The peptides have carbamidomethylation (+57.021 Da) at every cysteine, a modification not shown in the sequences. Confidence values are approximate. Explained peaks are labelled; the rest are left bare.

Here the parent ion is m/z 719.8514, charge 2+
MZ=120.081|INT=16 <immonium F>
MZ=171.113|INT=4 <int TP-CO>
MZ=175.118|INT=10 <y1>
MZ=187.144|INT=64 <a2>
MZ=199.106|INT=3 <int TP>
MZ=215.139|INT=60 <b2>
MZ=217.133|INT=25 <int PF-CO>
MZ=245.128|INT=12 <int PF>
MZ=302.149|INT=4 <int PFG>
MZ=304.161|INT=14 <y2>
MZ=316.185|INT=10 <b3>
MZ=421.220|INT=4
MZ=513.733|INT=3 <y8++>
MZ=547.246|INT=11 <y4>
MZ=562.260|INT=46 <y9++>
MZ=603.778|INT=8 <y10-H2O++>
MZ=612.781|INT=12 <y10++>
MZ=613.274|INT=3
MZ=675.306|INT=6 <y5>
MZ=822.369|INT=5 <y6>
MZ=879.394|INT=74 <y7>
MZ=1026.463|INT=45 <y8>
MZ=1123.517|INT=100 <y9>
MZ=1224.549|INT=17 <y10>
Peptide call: TLTPFGFQNEER 99%
Elemental formula: C64H95N17O21 | Calculated monoisotopic mass: 1437.6888 Da | Intensity explained: 99% | Observed mass: 1437.688 Da | Residues the ladder does not order: T1-L2, N9-E10

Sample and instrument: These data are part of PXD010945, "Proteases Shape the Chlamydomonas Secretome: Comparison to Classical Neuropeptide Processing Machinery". The analysed material came from Chlamydomonas reinhardtii. The sample: material: soluble secretome of mating gametes; extract: SDS-PAGE gel slice, tryptic digest. The protein sample was treated with trypsin for digestion. Acquisition instrument: Orbitrap Fusion.